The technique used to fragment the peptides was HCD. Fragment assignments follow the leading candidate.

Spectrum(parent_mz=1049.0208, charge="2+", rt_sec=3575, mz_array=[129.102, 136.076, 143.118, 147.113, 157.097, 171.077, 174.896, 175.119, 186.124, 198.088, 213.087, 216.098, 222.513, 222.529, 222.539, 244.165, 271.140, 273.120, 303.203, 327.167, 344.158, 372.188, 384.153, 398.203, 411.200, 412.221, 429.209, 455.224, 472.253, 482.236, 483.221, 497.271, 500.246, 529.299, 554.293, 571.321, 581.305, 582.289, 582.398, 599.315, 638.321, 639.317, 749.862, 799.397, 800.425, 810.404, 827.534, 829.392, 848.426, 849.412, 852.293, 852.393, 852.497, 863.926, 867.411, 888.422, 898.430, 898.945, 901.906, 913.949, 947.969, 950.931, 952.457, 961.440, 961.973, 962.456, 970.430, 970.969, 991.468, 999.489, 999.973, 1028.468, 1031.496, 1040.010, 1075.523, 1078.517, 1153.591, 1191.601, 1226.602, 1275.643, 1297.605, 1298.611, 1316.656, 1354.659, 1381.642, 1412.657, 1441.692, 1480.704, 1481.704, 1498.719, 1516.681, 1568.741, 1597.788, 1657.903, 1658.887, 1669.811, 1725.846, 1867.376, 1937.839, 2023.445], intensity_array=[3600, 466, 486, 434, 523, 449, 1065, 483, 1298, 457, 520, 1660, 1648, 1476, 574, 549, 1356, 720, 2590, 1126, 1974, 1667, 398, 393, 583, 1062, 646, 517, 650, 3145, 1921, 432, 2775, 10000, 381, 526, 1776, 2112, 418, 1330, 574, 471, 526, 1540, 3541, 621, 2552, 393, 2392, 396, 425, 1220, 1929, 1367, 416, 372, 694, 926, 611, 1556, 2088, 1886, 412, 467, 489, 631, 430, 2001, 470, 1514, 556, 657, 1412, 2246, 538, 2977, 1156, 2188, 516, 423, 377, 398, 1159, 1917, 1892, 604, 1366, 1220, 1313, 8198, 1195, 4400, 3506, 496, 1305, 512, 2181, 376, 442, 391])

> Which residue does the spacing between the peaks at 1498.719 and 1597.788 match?
They sit 99.069 apart, and that matches valine (V) (residue mass 99.068).

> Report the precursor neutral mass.
Using (m/z − 1.00728) × 2, the mass is 2096.027 Da.

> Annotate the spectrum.
303.203 is y3+ | 529.299 is y5+ | 800.425 is y7+ | 1078.517 is y9+ | 1191.601 is y10+ | 1354.659 is y11+ | 1441.692 is y12+ | 1498.719 is y13+ | 749.862 is y13++ | 1597.788 is y14+ | 799.397 is y14++ | 1725.846 is y16+ | 913.949 is y17++ | 970.969 is y18++ | 157.097 is b2+ | 271.140 is b3+ | 372.188 is b4+ | 429.209 is b5+ | 500.246 is b6+ | 599.315 is b7+ | 1297.605 is b13+ | 1568.741 is b15+ | 898.430 is y8-NH3+ | 1480.704 is y13-H2O+ | 961.973 is y18-H2O++ | 962.456 is y18-NH3++ | 411.200 is b5-H2O+ | 482.236 is b6-H2O+ | 483.221 is b6-NH3+ | 581.305 is b7-H2O+ | 582.289 is b7-NH3+ | 638.321 is b8-H2O+ | 888.422 is b10-H2O+ | 129.102 is a2+ | 472.253 is a6+ | 571.321 is a7+ | 1040.010 is parent-H2O++ | 186.124 is int(GK) | 198.088 is int(NT-H2O) | 213.087 is int(DP) | 216.098 is int(NT) | 273.120 is int(NTG) | 344.158 is int(NTGA) | 412.221 is int(PEGK) | 136.076 is immonium Y | 1298.611 is b13+ M+1 | 1481.704 is y13-H2O+ M+1

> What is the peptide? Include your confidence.
GVNTGAVGSYIYDRDPEGKV
How sure: very high
Other contenders: none

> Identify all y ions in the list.
y3, y5, y7, y9, y10, y11, y12, y13, y14, y16, y17 and y18.

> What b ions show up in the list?
b2, b3, b4, b5, b6, b7, b13 and b15.